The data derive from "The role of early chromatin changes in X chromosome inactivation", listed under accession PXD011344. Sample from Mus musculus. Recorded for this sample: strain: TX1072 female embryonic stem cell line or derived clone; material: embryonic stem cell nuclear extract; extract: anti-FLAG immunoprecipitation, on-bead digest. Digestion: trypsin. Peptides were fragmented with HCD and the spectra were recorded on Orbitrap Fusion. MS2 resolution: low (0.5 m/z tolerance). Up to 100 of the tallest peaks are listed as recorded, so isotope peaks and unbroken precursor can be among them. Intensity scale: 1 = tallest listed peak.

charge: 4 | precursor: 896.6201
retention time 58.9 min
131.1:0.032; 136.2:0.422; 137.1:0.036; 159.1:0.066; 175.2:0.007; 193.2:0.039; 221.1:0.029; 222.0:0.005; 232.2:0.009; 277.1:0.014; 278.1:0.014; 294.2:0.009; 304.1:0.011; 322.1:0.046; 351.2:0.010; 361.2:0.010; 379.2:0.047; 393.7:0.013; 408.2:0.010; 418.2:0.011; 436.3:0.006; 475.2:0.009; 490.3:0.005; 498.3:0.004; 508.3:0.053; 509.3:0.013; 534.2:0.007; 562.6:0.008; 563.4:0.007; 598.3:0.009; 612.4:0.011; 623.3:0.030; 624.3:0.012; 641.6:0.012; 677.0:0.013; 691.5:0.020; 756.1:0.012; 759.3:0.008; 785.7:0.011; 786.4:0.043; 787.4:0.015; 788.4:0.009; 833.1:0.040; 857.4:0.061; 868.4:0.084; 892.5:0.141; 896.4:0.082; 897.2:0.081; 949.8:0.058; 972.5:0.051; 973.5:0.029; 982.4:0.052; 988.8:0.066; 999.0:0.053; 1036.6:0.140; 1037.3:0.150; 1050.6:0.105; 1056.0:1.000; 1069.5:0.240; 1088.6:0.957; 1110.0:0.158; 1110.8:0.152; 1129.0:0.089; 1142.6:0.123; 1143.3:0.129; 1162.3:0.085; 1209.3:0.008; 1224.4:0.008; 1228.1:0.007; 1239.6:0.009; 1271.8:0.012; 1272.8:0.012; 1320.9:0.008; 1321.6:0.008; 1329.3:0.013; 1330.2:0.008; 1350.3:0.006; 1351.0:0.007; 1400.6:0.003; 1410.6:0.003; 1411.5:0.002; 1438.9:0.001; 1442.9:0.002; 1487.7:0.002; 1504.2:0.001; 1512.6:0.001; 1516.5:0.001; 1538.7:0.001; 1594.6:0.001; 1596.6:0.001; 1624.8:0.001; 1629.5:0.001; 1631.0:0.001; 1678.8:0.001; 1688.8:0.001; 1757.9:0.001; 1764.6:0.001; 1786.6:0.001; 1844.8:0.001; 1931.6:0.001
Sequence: TGYGGGFNERENVEYIEREES[Phospho]DGEYDEFGR (more likely than not); else TGYGGGFNERENVEY[Phospho]IEREESDGEYDEFGR (less likely)
Too few site-determining ions to place the modification firmly.
From protein: Zinc finger Ran-binding domain-containing protein 2 (Zranb2, Q9R020); Species: Mus musculus
Annotation, assuming the first:
Imm-Y	136.2
y28-H3PO4+++	1110.0
y16++	1037.3
p-H2O++++	892.5
y18-NH3++	1143.3
y28+++ or y18-H2O++	1142.6
y25+++	1050.6
y29-H3PO4+++	1129.0
b2+	159.1
y16-H3PO4++	988.8
y4+	508.3
y8+	972.5
b3+	322.1
y6+	786.4
b21+++	833.1
a2+	131.1
y5+	623.3
y8+ isotope	973.5
y6+ isotope	787.4
y4+ isotope	509.3
y5+ isotope	624.3